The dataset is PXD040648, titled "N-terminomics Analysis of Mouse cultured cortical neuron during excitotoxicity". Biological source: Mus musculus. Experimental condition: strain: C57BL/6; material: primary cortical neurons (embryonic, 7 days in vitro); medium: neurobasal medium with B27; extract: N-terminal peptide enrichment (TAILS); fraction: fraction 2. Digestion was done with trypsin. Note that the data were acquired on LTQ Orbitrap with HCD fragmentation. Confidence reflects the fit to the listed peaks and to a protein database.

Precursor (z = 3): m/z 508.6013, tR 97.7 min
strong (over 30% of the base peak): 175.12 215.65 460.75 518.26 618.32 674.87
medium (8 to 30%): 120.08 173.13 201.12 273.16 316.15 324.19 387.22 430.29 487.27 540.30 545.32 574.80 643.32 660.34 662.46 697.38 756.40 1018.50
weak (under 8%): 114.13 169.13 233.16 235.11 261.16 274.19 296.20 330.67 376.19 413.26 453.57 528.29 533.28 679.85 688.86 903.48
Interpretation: (+28.03)-M(+15.99)LSLDFLDDVRR, 0.90
Elemental formula: C66H110N18O21S
Explained intensity: 85%
Bond coverage: 10 of 11
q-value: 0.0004
Protein's organism: Mus musculus
Residues the ladder does not order: V10-R11
Fragment assignments:
- 120.08: imm(F)
- 173.13: internal LS-28
- 175.12: y1
- 201.12: internal LS
- 215.65: y3(2+)
- 261.16: a2
- 273.16: y4(2+)
- 316.15: internal SLD
- 330.67: y5(2+)
- 376.19: b3
- 387.22: y6(2+)
- 413.26: y3-17
- 430.29: y3
- 460.75: y7(2+)
- 487.27: precursor-64(3+)
- 518.26: y8(2+)
- 528.29: y4-17
- 540.30: b5-64
- 545.32: y4
- 574.80: y9(2+)
- 618.32: y10(2+)
- 643.32: y5-17
- 660.34: y5
- 674.87: y11(2+)
- 756.40: y6-17
- 903.48: y7-17
- 1018.50: y8-17